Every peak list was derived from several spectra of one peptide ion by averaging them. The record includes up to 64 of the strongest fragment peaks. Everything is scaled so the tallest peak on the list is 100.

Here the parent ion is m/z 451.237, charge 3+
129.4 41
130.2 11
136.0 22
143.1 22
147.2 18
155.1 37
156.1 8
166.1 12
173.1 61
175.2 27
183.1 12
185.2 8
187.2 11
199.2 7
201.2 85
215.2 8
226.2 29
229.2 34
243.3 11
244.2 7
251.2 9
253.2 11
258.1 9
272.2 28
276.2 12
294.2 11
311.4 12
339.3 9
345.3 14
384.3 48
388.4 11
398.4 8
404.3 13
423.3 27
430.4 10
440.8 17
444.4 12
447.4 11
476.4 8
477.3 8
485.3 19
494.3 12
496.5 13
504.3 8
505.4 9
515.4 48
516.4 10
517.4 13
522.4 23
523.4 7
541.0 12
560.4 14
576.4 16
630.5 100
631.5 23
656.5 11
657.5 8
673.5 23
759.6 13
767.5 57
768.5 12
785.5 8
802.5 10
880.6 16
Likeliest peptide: AEAAELHDAVVAR
ID confidence: confident, 99%
Mods: none
Theoretical neutral mass: 1350.6892 Da
Intensity explained: 52%
Cleavages seen: 10 of 12
Assigned peaks:
| m/z | ion |
|---|---|
| 173.1 | a2+ |
| 175.2 | y1+ |
| 183.1 | b2-H2O+ |
| 201.2 | b2+ |
| 229.2 | y2-NH3+ |
| 272.2 | b3+ |
| 345.3 | y3+ |
| 384.3 | y7++ |
| 440.8 | y8++ |
| 444.4 | y4+ |
| 504.3 | b10++ |
| 505.4 | y9++ |
| 515.4 | y5+ |
| 516.4 | y5+ isotope |
| 541.0 | y10++ |
| 576.4 | y11++ |
| 630.5 | y6+ |
| 631.5 | y6+ isotope |
| 767.5 | y7+ |
| 768.5 | y7+ isotope |
| 880.6 | y8+ |

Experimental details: The sample was obtained from Zea mays. Precursor fragmentation: HCD. Fragments were measured at unit resolution, so match them within 0.5 m/z.